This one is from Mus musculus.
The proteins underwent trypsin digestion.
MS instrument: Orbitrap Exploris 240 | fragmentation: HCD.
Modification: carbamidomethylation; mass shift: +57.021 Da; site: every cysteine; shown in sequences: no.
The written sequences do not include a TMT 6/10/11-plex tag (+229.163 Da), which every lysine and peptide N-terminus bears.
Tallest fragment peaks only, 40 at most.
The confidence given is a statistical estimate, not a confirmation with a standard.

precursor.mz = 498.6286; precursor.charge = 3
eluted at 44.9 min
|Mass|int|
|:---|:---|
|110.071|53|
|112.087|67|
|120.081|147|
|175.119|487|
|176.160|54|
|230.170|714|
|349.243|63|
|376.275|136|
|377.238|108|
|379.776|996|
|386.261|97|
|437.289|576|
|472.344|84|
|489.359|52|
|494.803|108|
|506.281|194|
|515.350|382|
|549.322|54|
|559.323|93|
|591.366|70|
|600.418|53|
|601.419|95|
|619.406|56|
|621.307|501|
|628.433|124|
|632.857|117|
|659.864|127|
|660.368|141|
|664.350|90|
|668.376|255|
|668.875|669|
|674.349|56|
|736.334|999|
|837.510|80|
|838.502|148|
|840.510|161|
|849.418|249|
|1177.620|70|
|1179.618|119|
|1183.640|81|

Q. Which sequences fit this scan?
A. FEDDLIKR
Confidence: 0.99

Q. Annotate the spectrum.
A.
175.119: y1
379.776: y4++
437.289: y5++
494.803: y6++
559.323: y7++
377.238: b1
506.281: b2
621.307: b3
736.334: b4
849.418: b5
515.350: y2-NH3
628.433: y3-NH3
349.243: a1
112.087: R-NH3 immonium
120.081: F immonium
230.170: tag ion

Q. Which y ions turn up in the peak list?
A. y1, y4, y5, y6 and y7.